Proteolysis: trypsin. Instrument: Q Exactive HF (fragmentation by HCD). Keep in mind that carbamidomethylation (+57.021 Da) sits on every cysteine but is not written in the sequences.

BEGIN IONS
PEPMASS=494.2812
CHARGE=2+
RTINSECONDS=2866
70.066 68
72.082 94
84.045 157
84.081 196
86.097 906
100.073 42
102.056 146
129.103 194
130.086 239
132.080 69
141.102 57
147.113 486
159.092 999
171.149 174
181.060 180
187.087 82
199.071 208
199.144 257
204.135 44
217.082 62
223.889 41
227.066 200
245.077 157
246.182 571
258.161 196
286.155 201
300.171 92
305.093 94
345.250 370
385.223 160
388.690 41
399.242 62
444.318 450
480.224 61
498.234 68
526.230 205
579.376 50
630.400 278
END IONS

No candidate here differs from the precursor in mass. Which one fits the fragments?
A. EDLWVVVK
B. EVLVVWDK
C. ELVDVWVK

(A)
Number of matched b and y ions: 6 for A, 1 for B and 2 for C.

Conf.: almost certain
Annotation:
72.082  V immonium
84.045  E-H2O immonium
84.081  K-NH3 immonium
86.097  L/I immonium
102.056  a1
129.103  y1-H2O
130.086  y1-NH3
147.113  y1
159.092  W immonium
171.149  internal-VV-CO
199.144  internal-VV
217.082  a2
227.066  b2-H2O
245.077  b2
246.182  y2
258.161  internal-WV-CO
286.155  internal-WV
300.171  internal-LW
345.250  y3
385.223  internal-WVV
399.242  internal-LWV
444.318  y4
526.230  b4-H2O
630.400  y5